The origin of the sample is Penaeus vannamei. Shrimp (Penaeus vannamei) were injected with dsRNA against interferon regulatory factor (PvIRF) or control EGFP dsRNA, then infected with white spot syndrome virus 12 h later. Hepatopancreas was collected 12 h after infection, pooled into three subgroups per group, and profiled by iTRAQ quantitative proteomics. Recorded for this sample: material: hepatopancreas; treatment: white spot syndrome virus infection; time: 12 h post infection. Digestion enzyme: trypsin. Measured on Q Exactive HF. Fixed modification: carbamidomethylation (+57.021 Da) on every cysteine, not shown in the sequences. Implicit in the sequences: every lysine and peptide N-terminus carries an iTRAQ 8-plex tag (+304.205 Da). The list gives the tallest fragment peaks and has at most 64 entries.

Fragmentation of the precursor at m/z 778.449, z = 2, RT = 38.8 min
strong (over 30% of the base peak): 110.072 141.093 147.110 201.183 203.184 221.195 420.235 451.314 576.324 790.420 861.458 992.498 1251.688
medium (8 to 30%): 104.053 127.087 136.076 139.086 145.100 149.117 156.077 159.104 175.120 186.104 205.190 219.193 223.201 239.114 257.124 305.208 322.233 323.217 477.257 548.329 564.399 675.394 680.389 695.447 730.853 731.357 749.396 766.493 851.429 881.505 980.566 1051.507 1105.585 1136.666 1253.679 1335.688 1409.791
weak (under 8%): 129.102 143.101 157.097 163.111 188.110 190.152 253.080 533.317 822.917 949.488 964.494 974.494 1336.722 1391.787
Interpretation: DGVVDAMIK, 0.99
Chemical formula: C54[13C]14H118N16[15N]2O20S
Theoretical neutral mass: 1554.8901 Da
Explained intensity: 40%
Bonds covered: 8 of 8
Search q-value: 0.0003
Residues whose order the peaks leave open: none
Peak labels:
420.235: b1
451.314: y1
790.420: b5
576.324: b3
861.458: b6
992.498: b7
477.257: b2
548.329: a3
675.394: b4
766.493: y4
564.399: y2
1105.585: b8
1136.666: y8
881.505: y5
980.566: y6
104.053: immonium M
695.447: y3
974.494: b7-18